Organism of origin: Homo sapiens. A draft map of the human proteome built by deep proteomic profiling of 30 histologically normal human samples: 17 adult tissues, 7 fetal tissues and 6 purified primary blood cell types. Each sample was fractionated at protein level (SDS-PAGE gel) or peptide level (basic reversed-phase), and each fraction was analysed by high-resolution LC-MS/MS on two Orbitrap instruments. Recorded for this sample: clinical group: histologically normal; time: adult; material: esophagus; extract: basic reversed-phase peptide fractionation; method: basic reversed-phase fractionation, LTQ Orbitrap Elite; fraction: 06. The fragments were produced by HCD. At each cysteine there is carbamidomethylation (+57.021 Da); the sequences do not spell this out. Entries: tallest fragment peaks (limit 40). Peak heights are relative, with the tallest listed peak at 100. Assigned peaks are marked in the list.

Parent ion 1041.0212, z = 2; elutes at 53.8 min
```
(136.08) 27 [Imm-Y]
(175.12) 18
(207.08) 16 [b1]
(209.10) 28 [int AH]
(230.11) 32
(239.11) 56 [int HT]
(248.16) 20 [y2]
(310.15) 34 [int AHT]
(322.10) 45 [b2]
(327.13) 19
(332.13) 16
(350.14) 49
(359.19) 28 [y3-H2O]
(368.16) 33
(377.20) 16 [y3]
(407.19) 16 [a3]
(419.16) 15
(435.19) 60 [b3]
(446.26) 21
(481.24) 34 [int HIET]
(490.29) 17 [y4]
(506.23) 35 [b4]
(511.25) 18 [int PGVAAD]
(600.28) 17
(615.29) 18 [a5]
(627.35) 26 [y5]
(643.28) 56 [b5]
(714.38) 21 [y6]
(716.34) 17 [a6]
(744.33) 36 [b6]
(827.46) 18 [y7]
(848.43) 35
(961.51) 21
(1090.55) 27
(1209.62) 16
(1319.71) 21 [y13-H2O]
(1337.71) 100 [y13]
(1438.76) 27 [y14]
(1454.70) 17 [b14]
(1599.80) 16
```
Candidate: [+43.0058]-YDIAHTPGVAADLSHIETK, firm, 99%
Modified residues: carbamylation on the N-terminus | Theoretical neutral mass: 2080.0225 Da | Precursor error: +2.6 ppm | Backbone bonds with an ion: 12 of 18 | Protein match: Malate dehydrogenase, mitochondrial (MDH2, P40926) | Species: Homo sapiens | Measured neutral mass: 2080.028 Da | Stretches of unproven order: P7-D12, T18-K19